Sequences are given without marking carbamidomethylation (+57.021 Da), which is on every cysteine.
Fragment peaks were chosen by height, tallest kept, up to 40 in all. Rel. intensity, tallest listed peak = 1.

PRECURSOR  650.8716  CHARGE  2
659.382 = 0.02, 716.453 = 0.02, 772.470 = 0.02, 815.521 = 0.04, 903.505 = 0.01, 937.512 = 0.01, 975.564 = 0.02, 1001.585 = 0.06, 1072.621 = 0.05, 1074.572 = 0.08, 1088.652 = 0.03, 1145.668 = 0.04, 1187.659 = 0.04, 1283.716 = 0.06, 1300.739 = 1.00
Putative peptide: DLAGEVEK[hydroxyisobutyryl]LLK
Confidence: unlikely
Not ruled out: none
Measured neutral mass: 1299.729 Da
Matched peaks:
ion	m/z
y_5	716.453
y_6	815.521
y_8	1001.585
y_9	1072.621
precursor	1300.739

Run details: Species of origin: Mus musculus. Conditions of this sample: material: kidney. Protein cleavage by trypsin. The data come from timsTOF Pro. Peaks come from MaxQuant's processed lists, in which most multiply charged fragments are given as 1+.